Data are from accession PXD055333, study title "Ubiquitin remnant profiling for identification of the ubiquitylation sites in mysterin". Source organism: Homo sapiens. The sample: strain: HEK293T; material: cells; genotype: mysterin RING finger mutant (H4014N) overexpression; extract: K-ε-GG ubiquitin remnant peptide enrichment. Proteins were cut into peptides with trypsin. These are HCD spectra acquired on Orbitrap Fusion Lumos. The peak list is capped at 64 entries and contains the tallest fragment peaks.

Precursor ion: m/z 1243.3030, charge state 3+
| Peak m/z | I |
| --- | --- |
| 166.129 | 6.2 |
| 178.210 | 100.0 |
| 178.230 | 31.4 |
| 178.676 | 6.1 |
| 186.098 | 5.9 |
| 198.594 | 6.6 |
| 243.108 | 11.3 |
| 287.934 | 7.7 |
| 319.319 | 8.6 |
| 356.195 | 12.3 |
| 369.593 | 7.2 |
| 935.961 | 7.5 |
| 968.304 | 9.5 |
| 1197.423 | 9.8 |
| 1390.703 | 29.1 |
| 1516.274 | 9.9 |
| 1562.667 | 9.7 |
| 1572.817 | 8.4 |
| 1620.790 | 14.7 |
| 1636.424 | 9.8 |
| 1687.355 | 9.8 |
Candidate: NQITQLESLK[GG]QLHEFAITEPLVTFQGETENR
Estimated probability: 60%
Measured neutral mass: 3726.887 Da
Peaks accounted for:
1390.703: y12
1620.790: y14
243.108: b2
356.195: b3